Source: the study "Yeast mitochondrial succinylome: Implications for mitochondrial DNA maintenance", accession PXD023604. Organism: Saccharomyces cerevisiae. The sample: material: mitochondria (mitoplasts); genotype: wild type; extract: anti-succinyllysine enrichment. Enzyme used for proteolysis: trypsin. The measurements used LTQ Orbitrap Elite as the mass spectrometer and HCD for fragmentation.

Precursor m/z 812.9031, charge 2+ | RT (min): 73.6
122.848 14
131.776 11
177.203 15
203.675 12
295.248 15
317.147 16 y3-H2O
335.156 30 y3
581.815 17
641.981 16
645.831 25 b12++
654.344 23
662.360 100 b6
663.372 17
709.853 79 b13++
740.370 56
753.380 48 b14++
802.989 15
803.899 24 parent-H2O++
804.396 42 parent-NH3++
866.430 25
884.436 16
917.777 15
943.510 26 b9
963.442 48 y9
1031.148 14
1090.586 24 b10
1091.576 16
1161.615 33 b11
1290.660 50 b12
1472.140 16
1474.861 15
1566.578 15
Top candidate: KPIHADPPSFAEQST
Match confidence: near certain
Calculated monoisotopic mass: 1623.7893 Da | Precursor mass error: +1.5 ppm | Explained intensity: 61% | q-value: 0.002 | Protein match: ATP synthase subunit beta, mitochondrial (ATP2, P00830) | Residues: 148-162 | Taxon: Saccharomyces cerevisiae | Neutral mass: 1623.792 Da | Specificity: one end was not made by the enzyme